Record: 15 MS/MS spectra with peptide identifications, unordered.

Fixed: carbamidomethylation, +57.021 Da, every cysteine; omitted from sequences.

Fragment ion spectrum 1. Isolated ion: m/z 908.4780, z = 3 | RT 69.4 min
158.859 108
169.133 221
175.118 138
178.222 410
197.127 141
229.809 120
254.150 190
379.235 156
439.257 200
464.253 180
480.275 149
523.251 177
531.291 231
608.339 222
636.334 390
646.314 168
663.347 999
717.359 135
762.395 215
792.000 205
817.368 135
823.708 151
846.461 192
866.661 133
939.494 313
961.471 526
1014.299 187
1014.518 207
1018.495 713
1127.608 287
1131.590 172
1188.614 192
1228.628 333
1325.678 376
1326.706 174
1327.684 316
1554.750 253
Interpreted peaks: 175.118 y1+ +R | 531.291 y5+ | 646.314 y6+ +D | 717.359 y7+ +A | 961.471 y9+ +PF | 1018.495 y10+ +G | 1131.590 y11+ +L | 1228.628 y12+ +P | 1325.678 y13+ +P | 663.347 y13++ | 1554.750 y16+ +DGG | 939.494 y19++ +PLL | 464.253 b5+ | 169.133 int(VP-CO) | 197.127 int(VP) | 254.150 int(PVG) | 439.257 int(PLLD) | 523.251 int(PVGPDG)
Matches: {"(-17.03)-QVPVGPDGLPLLDGGPPLGPFADGALDR": 0.90}
Modified residues: cyclisation to pyroglutamate on the N-terminus; Chemical formula: C124H191N31O38; Theoretical neutral mass: 2722.3966 Da; Measured neutral mass: 2722.412 Da

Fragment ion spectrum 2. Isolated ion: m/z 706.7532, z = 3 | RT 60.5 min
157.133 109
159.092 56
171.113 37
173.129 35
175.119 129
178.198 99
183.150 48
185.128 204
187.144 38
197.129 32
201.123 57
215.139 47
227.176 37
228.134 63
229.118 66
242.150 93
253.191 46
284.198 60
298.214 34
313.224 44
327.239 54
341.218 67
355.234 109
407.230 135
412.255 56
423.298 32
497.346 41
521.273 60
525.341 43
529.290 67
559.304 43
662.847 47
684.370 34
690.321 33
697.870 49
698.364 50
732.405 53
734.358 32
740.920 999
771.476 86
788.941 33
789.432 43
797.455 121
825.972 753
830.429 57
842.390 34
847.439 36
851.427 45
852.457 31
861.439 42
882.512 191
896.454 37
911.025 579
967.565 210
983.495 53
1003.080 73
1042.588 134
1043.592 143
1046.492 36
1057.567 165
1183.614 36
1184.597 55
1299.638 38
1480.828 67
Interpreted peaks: 175.119 y1+ +R | 1480.828 y13+ | 740.920 y13++ | 797.455 y14++ +I | 825.972 y15++ +G | 882.512 y16++ +L | 911.025 y17++ +G | 967.565 y18++ +L | 1003.080 y19++ +A | 185.128 b2+ +IA | 298.214 b3+ +L | 355.234 b4+ +G | 525.341 b6+ +LG | 732.405 y13-NH3++ | 788.941 y14-NH3++ | 157.133 a2+ | 327.239 a4+ | 497.346 a6+ | 171.113 int(LG) | 173.129 int(TV-CO) | 201.123 int(TV) | 227.176 int(IL) | 228.134 int(GLG) | 242.150 int(ALG) | 284.198 int(LGL) | 341.218 int(LGLG)
Matches: {"IALGLGIPASATVAYILYRR": 0.90}
Modified residues: none; Chemical formula: C99H164N26O25; Theoretical neutral mass: 2117.2361 Da; Measured neutral mass: 2117.238 Da

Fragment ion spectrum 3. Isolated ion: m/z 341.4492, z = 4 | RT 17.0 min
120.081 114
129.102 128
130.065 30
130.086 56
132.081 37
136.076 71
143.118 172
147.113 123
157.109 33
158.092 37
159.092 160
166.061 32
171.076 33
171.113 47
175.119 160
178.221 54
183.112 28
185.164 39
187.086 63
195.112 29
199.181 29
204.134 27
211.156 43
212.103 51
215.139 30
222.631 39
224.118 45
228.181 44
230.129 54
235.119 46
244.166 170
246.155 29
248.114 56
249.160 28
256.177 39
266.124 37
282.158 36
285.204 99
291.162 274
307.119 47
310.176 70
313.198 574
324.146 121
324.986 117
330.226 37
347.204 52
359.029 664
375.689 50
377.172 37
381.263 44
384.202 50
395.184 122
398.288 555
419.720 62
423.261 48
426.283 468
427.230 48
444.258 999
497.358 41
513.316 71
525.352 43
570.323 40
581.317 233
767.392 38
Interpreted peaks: 175.119 y1+ +R | 246.155 y2+ +A | 347.204 y3+ +T | 444.258 y4+ +P | 222.631 y4++ | 581.317 y5+ +H | 291.162 y5++ | 767.392 y6+ +W | 384.202 y6++ | 419.720 y7++ +A | 256.177 b2+ +RV | 313.198 b3+ +G | 426.283 b4+ +I | 525.352 b5+ +V | 157.109 y1-H2O+ | 158.092 y1-NH3+ | 427.230 y4-NH3+ | 282.158 y5-H2O++ | 375.689 y6-NH3++ | 120.081 b2-NH3++ | 228.181 a2+ | 285.204 a3+ | 398.288 a4+ | 497.358 a5+ | 143.118 int(GI-CO) | 171.113 int(GI) | 235.119 int(HP) | 324.146 int(WH) | 395.184 int(AWH) | 159.092 imm. W
Matches: {"RVGIVAWHPTAR": 0.99}
Modified residues: none; Chemical formula: C62H99N21O14; Theoretical neutral mass: 1361.7680 Da; Measured neutral mass: 1361.768 Da

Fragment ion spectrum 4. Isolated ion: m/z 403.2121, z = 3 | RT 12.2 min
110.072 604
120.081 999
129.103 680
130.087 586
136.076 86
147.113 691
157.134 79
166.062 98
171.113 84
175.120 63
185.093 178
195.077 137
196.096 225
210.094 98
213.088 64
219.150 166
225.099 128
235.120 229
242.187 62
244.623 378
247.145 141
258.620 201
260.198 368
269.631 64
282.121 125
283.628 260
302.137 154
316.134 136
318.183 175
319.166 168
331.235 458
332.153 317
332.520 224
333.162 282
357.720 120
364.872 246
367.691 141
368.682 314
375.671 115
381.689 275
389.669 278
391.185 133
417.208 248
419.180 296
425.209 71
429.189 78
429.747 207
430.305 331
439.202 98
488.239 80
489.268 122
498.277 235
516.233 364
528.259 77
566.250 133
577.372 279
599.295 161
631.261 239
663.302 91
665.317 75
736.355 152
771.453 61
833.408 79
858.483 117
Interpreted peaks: 147.113 y1+ +K | 260.198 y2+ +L | 331.235 y3+ +A | 430.305 y4+ +V | 577.372 y5+ +F | 357.720 y6++ +H | 771.453 y7+ +G | 858.483 y8+ +S | 429.747 y8++ | 498.277 y9++ +H | 332.520 y9+++ | 364.872 y10+++ +P | 213.088 b2+ +DP | 631.261 b6+ | 316.134 b6++ | 389.669 b7++ +F | 439.202 b8++ +V | 129.103 y1-H2O+ | 130.087 y1-NH3+ | 242.187 y2-H2O+ | 489.268 y9-H2O++ | 195.077 b2-H2O+ | 185.093 a2+ | 171.113 int(VA) | 219.150 int(FV-CO) | 225.099 int(HS) | 235.120 int(PH) | 247.145 int(FV) | 282.121 int(HSG) | 318.183 int(FVA) | 419.180 int(HSGH) | 429.189 int(SGHF) | 516.233 int(PHSGH) | 663.302 int(PHSGHF) | 110.072 imm. H | 120.081 imm. F
Matches: {"DPHSGHFVALK": 0.99}
Modified residues: none; Chemical formula: C55H82N16O15; Theoretical neutral mass: 1206.6146 Da; Measured neutral mass: 1206.614 Da

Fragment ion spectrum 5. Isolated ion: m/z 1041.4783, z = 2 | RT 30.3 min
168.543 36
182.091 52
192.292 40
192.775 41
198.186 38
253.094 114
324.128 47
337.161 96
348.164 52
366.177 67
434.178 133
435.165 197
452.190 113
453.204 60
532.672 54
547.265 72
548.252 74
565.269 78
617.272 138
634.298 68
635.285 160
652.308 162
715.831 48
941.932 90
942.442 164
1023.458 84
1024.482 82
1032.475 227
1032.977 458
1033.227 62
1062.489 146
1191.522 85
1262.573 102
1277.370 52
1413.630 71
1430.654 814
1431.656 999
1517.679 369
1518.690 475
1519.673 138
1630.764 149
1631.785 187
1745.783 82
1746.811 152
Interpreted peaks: 1062.489 y10+ | 1191.522 y11+ +E | 1262.573 y12+ +A | 1430.654 y14+ +PA | 715.831 y14++ | 1517.679 y15+ +S | 1630.764 y16+ +L | 1745.783 y17+ +D | 941.932 y18++ +H | 337.161 b3+ +QAH | 452.190 b4+ +D | 565.269 b5+ +L | 652.308 b6+ +S | 1413.630 y14-NH3+ | 182.091 b2-H2O+ | 434.178 b4-H2O+ | 435.165 b4-NH3+ | 547.265 b5-H2O+ | 548.252 b5-NH3+ | 634.298 b6-H2O+ | 635.285 b6-NH3+ | 1032.475 parent-H2O++ | 1032.977 parent-NH3++ | 253.094 int(HD) | 324.128 int(AHD) | 366.177 int(HDL) | 942.442 y18++ 13C | 1431.656 y14+ 13C | 1518.690 y15+ 13C
Matches: {"QAHDLSPAAESSSTFSFSGR": 0.90}
Modified residues: none; Chemical formula: C88H132N26O33; Theoretical neutral mass: 2080.9450 Da; Measured neutral mass: 2080.942 Da

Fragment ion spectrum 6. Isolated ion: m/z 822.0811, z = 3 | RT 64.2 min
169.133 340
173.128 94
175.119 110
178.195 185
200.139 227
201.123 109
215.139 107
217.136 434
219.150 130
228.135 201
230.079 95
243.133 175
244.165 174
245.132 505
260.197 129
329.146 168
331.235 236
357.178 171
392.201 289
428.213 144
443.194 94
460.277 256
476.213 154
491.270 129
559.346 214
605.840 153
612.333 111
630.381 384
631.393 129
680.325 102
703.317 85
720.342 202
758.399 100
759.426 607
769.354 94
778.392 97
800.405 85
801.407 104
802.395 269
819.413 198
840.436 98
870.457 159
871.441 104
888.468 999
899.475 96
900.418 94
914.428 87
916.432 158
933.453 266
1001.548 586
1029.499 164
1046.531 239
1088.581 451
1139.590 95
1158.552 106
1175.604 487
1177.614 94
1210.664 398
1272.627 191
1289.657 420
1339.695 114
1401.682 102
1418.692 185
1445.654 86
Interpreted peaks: 260.197 y2+ +LK | 331.235 y3+ +A | 460.277 y4+ +E | 559.346 y5+ +V | 630.381 y6+ +A | 759.426 y7+ +E | 888.468 y8+ +E | 1001.548 y9+ +L | 1088.581 y10+ +S | 1175.604 y11+ +S | 1289.657 y12+ +N | 1418.692 y13+ +E | 245.132 b2+ +LM | 392.201 b3+ +F | 491.270 b4+ +V | 720.342 b6+ +ND | 819.413 b7+ +V | 933.453 b8+ +N | 1046.531 b9+ +L | 870.457 y8-H2O+ | 871.441 y8-NH3+ | 1272.627 y12-NH3+ | 1401.682 y13-NH3+ | 703.317 b6-NH3+ | 801.407 b7-H2O+ | 916.432 b8-NH3+ | 1029.499 b9-NH3+ | 1158.552 b10-NH3+ | 1445.654 b13-H2O+ | 217.136 a2+ | 173.128 int(SL-CO) | 200.139 int(NL-CO) | 201.123 int(SL) | 215.139 int(LE-CO) | 228.135 int(NL) | 230.079 int(ND) | 243.133 int(LE) | 329.146 int(VND) | 357.178 int(NLE) | 428.213 int(VNDV) | 476.213 int(FVND)
Matches: {"LMFVNDVNLENSSLEEAVEALK": 0.99}
Modified residues: none; Chemical formula: C107H174N26O38S; Theoretical neutral mass: 2463.2203 Da; Measured neutral mass: 2463.221 Da

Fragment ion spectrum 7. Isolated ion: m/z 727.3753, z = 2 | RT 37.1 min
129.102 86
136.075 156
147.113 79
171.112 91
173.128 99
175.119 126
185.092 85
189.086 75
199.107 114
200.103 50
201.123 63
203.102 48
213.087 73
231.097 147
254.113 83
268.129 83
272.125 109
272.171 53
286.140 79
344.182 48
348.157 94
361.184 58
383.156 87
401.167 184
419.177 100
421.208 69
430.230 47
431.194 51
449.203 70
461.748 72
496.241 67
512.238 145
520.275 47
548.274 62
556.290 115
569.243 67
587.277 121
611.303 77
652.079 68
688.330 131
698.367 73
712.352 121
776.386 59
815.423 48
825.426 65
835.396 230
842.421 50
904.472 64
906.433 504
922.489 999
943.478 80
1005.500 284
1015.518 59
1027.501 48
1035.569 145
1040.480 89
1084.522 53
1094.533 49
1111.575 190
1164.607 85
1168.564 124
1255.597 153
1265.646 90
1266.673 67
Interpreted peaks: 147.113 y1+ +K | 512.238 y4+ +SYD | 611.303 y5+ +V | 712.352 y6+ +T | 825.426 y7+ +L | 922.489 y8+ +P | 461.748 y8++ | 1035.569 y9+ +L | 1164.607 y10+ +E | 1265.646 y11+ +T | 189.086 b2+ +ST | 419.177 b4+ +TE | 129.102 y1-H2O+ | 904.472 y8-H2O+ | 272.125 b3-H2O+ | 401.167 b4-H2O+ | 344.182 int(TEL) | 136.075 imm. Y
Matches: {"STTELPLTVSYDK": 0.99}
Modified residues: none; Chemical formula: C64H104N14O24; Theoretical neutral mass: 1452.7348 Da; Measured neutral mass: 1452.736 Da

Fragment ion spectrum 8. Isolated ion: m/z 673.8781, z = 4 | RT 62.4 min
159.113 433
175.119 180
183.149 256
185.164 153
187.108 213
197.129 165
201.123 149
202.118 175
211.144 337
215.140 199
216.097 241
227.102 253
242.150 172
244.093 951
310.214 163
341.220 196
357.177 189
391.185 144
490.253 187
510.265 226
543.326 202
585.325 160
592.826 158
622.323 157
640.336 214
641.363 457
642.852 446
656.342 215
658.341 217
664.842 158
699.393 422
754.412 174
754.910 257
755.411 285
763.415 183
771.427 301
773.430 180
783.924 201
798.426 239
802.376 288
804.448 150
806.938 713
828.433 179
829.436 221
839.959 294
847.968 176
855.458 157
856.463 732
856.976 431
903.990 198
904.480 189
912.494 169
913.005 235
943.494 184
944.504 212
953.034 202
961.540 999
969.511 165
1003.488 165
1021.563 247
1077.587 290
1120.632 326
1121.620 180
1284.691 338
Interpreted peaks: 969.511 y8+ | 1284.691 y11+ +TTL | 642.852 y11++ | 699.393 y12++ +I | 763.415 y13++ +Q | 806.938 y14++ +S | 856.463 y15++ +V | 913.005 y16++ +L | 961.540 y17++ +P | 641.363 y17+++ | 187.108 b2+ +SV | 658.341 b6+ | 771.427 b7+ +L | 754.910 y13-NH3++ | 798.426 y14-NH3++ | 847.968 y15-NH3++ | 953.034 y17-NH3++ | 640.336 b6-H2O+ | 159.113 a2+ | 183.149 int(LP-CO) | 197.129 int(TL-H2O) | 211.144 int(LP) | 215.140 int(TL) | 216.097 int(SQ) | 242.150 int(QI) | 310.214 int(PLV) | 341.220 int(LIN) | 357.177 int(VEQ) | 755.411 y13-NH3++ 13C
Matches: {"SVEQTLLPLVSQITTLINHKDNTK": 0.90}
Modified residues: none; Chemical formula: C118H202N32O39; Theoretical neutral mass: 2691.4807 Da; Measured neutral mass: 2691.483 Da

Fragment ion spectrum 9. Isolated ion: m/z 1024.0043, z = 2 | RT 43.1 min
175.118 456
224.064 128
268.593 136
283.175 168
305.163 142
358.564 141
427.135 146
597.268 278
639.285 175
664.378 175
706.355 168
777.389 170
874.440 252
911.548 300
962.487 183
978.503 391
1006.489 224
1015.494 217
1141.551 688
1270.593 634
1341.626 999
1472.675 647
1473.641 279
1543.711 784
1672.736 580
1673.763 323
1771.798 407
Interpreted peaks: 175.118 y1+ +R | 664.378 y5+ | 978.503 y8+ +NEA | 1141.551 y9+ +Y | 1270.593 y10+ +E | 1341.626 y11+ +A | 1472.675 y12+ +M | 1543.711 y13+ +A | 1672.736 y14+ +E | 1771.798 y15+ +V | 706.355 b6+ | 777.389 b7+ +A | 305.163 y2-NH3+ | 1015.494 parent-NH3++
Matches: {"KFVEAMAEYNEAQTLFR": 0.99}
Modified residues: none; Chemical formula: C92H139N23O28S; Theoretical neutral mass: 2045.9881 Da; Measured neutral mass: 2045.994 Da

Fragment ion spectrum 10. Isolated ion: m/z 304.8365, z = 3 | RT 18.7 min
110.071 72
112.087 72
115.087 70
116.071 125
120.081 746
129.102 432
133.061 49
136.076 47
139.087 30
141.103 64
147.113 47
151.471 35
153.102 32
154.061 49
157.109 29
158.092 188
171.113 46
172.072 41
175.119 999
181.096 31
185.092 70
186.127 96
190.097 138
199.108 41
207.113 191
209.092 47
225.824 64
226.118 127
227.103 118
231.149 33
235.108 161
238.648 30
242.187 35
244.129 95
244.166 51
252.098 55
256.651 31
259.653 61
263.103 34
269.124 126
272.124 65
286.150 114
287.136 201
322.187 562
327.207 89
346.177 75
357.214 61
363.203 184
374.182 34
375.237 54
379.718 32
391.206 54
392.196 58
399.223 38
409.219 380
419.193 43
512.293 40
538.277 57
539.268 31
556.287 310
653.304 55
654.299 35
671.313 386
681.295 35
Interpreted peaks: 175.119 y1+ +R | 322.187 y2+ +F | 409.219 y3+ +S | 556.287 y4+ +F | 671.313 y5+ +D | 242.187 b2+ +LK | 357.214 b3+ +D | 157.109 y1-H2O+ | 158.092 y1-NH3+ | 391.206 y3-H2O+ | 392.196 y3-NH3+ | 538.277 y4-H2O+ | 653.304 y5-H2O+ | 244.129 b4-NH3++ | 207.113 int(FS-CO) | 235.108 int(FS) | 263.103 int(DF) | 112.087 imm. R-NH3 | 120.081 imm. F
Matches: {"LKDFSFR": 0.95}
Modified residues: none; Chemical formula: C43H65N11O11; Theoretical neutral mass: 911.4865 Da; Measured neutral mass: 911.488 Da

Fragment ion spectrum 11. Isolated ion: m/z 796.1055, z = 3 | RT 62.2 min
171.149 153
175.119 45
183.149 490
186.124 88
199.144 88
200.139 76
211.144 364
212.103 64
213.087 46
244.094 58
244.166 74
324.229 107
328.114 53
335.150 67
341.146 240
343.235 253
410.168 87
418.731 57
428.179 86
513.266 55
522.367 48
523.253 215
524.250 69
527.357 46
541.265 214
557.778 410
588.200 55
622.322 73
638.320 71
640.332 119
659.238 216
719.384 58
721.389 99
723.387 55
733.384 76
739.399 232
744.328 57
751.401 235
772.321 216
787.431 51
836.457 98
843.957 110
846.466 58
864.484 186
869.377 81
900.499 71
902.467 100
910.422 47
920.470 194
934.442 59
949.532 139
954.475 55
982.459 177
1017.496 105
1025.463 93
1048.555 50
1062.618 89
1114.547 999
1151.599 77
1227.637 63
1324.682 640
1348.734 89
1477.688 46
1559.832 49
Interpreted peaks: 343.235 y3+ +PVK | 527.357 y5+ +AI | 787.431 y7+ +ME | 902.467 y8+ +D | 1017.496 y9+ +D | 1114.547 y10+ +P | 557.778 y10++ | 1227.637 y11+ +I | 1324.682 y12+ +P | 719.384 y13++ +I | 199.144 b2+ +VV | 739.399 b7+ | 836.457 b8+ +P | 949.532 b9+ +I | 1062.618 b10+ +I | 721.389 b7-H2O+ | 171.149 a2+ | 183.149 int(IP-CO) | 211.144 int(IP) | 212.103 int(PN) | 213.087 int(PD) | 244.094 int(NE) | 324.229 int(IPI) | 328.114 int(PDD) | 341.146 int(PNE) | 428.179 int(PNES) | 541.265 int(PNESI) | 588.200 int(PDDME) | 638.320 int(PNESIP) | 659.238 int(PDDMEA)
Matches: {"VVPNESIPIIPIPDDMEAIPVK": 0.99}
Modified residues: none; Chemical formula: C109H180N24O33S; Theoretical neutral mass: 2385.2865 Da; Measured neutral mass: 2385.295 Da

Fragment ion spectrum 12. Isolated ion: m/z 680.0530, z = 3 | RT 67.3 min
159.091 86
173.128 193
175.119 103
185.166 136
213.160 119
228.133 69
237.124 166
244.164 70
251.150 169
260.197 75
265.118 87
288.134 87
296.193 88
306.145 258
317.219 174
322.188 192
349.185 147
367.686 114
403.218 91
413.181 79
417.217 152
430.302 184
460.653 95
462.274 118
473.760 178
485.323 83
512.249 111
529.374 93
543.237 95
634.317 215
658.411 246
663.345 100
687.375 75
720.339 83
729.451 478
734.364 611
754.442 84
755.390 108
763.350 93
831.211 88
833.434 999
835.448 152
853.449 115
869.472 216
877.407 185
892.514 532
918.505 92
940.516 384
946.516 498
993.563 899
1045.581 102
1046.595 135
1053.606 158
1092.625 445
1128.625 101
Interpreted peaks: 260.197 y2+ +IK | 317.219 y3+ +G | 430.302 y4+ +L | 529.374 y5+ +V | 658.411 y6+ +E | 729.451 y7+ +A | 892.514 y8+ +Y | 993.563 y9+ +T | 1092.625 y10+ +V | 251.150 b2+ +IH | 322.188 b3+ +A | 734.364 b6+ +PWE | 367.686 b6++ | 833.434 b7+ +V | 417.217 b7++ | 946.516 b8+ +L | 473.760 b8++ | 1045.581 b9+ +V | 755.390 b13++ | 1128.625 b10-H2O+ | 185.166 int(VL-CO) | 213.160 int(VL) | 237.124 int(TY-CO) | 265.118 int(TY) | 413.181 int(PWE) | 512.249 int(PWEV) | 159.091 imm. W
Matches: {"IHAPWEVLVTYAEVLGIK": 0.99}
Modified residues: none; Chemical formula: C98H152N22O25; Theoretical neutral mass: 2037.1299 Da; Measured neutral mass: 2037.137 Da

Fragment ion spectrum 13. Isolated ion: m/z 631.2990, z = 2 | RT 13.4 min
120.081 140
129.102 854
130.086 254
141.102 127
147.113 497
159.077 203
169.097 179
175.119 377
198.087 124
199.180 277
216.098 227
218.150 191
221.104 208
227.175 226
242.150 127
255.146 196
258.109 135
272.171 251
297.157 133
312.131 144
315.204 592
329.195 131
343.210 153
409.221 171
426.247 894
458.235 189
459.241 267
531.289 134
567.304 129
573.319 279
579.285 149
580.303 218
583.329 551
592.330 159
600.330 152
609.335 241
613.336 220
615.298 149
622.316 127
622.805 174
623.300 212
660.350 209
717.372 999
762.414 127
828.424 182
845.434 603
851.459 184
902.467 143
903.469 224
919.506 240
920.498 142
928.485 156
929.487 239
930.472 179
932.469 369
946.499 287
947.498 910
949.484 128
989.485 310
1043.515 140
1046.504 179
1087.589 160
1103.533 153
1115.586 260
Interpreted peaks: 175.119 y1+ +R | 272.171 y2+ +P | 329.195 y3+ +G | 426.247 y4+ +P | 573.319 y5+ +F | 660.350 y6+ +S | 717.372 y7+ +G | 845.434 y8+ +Q | 932.469 y9+ +S | 989.485 y10+ +G | 1046.504 y11+ +G | 1103.533 y12+ +G | 159.077 b2+ +TG | 216.098 b3+ +G | 255.146 y2-NH3+ | 409.221 y4-NH3+ | 198.087 b3-H2O+ | 312.131 b5-H2O+ | 120.081 imm. F
Matches: {"TGGGGSQGSFPGPR": 0.99}
Modified residues: none; Chemical formula: C52H80N18O19; Theoretical neutral mass: 1260.5847 Da; Measured neutral mass: 1260.583 Da

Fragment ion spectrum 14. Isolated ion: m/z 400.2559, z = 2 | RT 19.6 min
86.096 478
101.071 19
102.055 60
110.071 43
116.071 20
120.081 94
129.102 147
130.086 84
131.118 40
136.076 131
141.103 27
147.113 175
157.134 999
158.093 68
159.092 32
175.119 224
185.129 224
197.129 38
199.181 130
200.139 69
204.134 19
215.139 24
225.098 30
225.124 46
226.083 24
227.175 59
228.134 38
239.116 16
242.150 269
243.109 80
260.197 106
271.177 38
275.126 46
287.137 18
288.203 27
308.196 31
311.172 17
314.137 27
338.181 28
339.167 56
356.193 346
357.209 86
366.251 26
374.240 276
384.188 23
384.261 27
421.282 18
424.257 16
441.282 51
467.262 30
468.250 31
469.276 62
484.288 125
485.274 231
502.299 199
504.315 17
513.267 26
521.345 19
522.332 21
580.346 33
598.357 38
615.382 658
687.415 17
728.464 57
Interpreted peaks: 147.113 y1+ +K | 260.197 y2+ +L | 374.240 y3+ +N | 502.299 y4+ +Q | 615.382 y5+ +L | 308.196 y5++ | 728.464 y6+ +L | 185.129 b2+ +AL | 129.102 y1-H2O+ | 130.086 y1-NH3+ | 484.288 y4-H2O+ | 485.274 y4-NH3+ | 598.357 y5-NH3+ | 157.134 a2+ | 199.181 int(LL-CO) | 200.139 int(NL-CO) | 227.175 int(LL) | 228.134 int(NL) | 242.150 int(LQ) | 243.109 int(QN) | 356.193 int(LQN) | 469.276 int(LLQN) | 86.096 imm. L/I | 101.071 imm. Q
Matches: {"ALLQNLK": 0.99}
Modified residues: none; Chemical formula: C36H66N10O10; Theoretical neutral mass: 798.4963 Da; Measured neutral mass: 798.497 Da

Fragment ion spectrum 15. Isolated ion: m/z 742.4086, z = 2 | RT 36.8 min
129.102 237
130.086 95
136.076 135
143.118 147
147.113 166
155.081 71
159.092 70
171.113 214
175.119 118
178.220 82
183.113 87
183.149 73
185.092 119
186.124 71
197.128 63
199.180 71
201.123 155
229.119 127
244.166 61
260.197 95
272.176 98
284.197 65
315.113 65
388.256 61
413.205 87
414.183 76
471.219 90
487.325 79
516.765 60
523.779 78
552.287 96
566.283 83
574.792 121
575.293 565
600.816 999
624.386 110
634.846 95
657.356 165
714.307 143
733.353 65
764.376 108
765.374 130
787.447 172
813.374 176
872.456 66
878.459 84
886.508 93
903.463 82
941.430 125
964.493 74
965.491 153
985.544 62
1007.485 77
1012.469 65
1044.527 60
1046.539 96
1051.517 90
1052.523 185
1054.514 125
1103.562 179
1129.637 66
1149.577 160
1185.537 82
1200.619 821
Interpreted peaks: 147.113 y1+ +K | 260.197 y2+ +L | 388.256 y3+ +Q | 487.325 y4+ +V | 624.386 y5+ +H | 787.447 y6+ +Y | 886.508 y7+ +V | 1046.539 y8+ +C | 523.779 y8++ | 1103.562 y9+ +G | 552.287 y9++ | 1200.619 y10+ +P | 600.816 y10++ | 657.356 y11++ +L | 171.113 b2+ +GL | 284.197 b3+ +L | 129.102 y1-H2O+ | 130.086 y1-NH3+ | 143.118 a2+ | 155.081 int(PG) | 315.113 int(PGC) | 414.183 int(PGCV) | 714.307 int(PGCVYH) | 136.076 imm. Y
Matches: {"GLLPGCVYHVQLK": 0.99}
Modified residues: only the fixed ones; Chemical formula: C68H110N18O17S; Theoretical neutral mass: 1482.8017 Da; Measured neutral mass: 1482.803 Da

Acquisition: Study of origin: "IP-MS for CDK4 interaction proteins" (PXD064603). The biological source of the sample is Homo sapiens. Flag immunoprecipitation-mass spectrometry was used to find proteins that interact with CDK4, seeking deubiquitinases that control CDK4 stability. HEK-293T cells were transfected with Flag-tagged CDK4 or an empty Flag vector and the anti-Flag pull-downs were compared. Recorded for this sample: strain: HEK-293T; material: cells; genotype: Flag-CDK4 overexpression; treatment: anti-Flag immunoprecipitation; time: 48 h after transfection; extract: Flag M2-agarose pull-down, SDS-PAGE. The enzyme used for digestion was trypsin. Run on Orbitrap Fusion Lumos, fragmented with HCD.